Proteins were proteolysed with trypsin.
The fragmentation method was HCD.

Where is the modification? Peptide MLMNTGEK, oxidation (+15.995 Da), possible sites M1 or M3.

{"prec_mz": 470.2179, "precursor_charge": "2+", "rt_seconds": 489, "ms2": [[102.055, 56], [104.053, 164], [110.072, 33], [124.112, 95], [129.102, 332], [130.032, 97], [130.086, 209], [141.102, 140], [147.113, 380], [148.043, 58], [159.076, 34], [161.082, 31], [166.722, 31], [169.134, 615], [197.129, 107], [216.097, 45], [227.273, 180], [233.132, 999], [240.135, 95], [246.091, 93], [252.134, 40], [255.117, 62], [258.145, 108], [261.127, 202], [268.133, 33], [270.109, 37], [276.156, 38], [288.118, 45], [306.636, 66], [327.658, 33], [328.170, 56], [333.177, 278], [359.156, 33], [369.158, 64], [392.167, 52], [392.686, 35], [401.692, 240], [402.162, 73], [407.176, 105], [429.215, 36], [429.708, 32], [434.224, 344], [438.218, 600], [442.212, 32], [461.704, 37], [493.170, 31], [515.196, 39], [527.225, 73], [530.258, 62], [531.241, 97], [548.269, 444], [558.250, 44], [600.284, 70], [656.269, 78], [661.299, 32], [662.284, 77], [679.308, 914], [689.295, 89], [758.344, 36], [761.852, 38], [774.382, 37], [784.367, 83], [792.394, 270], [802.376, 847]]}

The peptide is M(ox)LMNTGEK; the site is M1. Ion(s) b2 at 261.127, y6 at 679.308 and y7 at 792.394: match for M1, no match for M3.

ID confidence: very strong
Ion assignments:
102.055,E immonium
104.053,M immonium
129.102,y1-18
130.086,y1-17
147.113,y1
159.076,int(TG)
197.129,b2-64
216.097,int(NT)
233.132,a2
246.091,int(MN)
258.145,y2-18
261.127,b2
270.109,int(TGE-18)
276.156,y2
288.118,int(TGE)
328.170,b3-64
333.177,y3
392.167,b3
402.162,int(NTGE)
434.224,y4
438.218,parent-64^2
442.212,b4-64
461.704,parent-17^2
530.258,y5-18
531.241,y5-17
548.269,y5
600.284,b6-64
661.299,y6-18
662.284,y6-17
679.308,y6
774.382,y7-18
792.394,y7